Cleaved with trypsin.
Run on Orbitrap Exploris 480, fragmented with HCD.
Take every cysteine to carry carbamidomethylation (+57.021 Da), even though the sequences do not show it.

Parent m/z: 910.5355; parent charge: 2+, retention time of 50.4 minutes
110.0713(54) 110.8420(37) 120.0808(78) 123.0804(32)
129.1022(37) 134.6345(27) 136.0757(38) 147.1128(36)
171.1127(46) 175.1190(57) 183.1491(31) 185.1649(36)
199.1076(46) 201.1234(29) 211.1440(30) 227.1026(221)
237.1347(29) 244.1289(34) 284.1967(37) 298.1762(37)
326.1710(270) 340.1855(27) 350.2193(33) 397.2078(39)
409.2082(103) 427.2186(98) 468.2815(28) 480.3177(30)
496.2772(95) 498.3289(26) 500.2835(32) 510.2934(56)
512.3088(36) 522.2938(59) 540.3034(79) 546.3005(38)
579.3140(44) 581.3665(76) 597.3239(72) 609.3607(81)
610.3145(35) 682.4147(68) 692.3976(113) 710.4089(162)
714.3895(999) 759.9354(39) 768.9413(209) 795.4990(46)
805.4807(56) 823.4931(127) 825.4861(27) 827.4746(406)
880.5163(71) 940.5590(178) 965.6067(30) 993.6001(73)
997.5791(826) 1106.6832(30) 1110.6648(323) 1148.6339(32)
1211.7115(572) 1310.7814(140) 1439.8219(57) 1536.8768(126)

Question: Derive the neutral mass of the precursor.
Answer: Evaluating 2 × (m/z − 1.00728) gives 1819.056 Da.

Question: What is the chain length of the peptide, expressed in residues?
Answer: A total of 19 residues.

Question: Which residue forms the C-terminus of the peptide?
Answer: Arginine, written R.

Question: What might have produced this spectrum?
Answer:
#1 IGLPEVTLGLLPAGGGVTR | high, 99%

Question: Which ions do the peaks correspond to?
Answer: 175.1190 is y1 | 546.3005 is y6 | 714.3895 is y8 | 827.4746 is y9 | 940.5590 is y10 | 997.5791 is y11 | 1110.6648 is y12 | 1211.7115 is y13 | 1310.7814 is y14 | 1439.8219 is y15 | 1536.8768 is y16 | 768.9413 is y16++ | 825.4861 is y17++ | 171.1127 is b2 | 284.1967 is b3 | 510.2934 is b5 | 609.3607 is b6 | 710.4089 is b7 | 823.4931 is b8 | 880.5163 is b9 | 993.6001 is b10 | 1106.6832 is b11 | 759.9354 is y16-H2O++ | 692.3976 is b7-H2O | 805.4807 is b8-H2O | 581.3665 is a6 | 682.4147 is a7 | 795.4990 is a8 | 965.6067 is a10 | 183.1491 is internal-LP-CO | 199.1076 is internal-PE-CO | 201.1234 is internal-VT | 211.1440 is internal-LP | 227.1026 is internal-PE | 326.1710 is internal-PEV | 340.1855 is internal-LPE | 397.2078 is internal-GLPE | 427.2186 is internal-PEVT | 540.3034 is internal-PEVTL | 597.3239 is internal-PEVTLG

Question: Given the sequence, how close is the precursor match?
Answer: The mass error is -0.2 ppm, as the calculated m/z is 910.5356.

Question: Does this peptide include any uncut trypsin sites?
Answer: None.

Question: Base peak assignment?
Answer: The peak at m/z 714.3895 belongs to y8, i.e. the last 8 residues (PAGGGVTR), charge 1+.

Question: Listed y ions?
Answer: y1, y6, y8, y9, y10, y11, y12, y13, y14, y15, y16 and y17.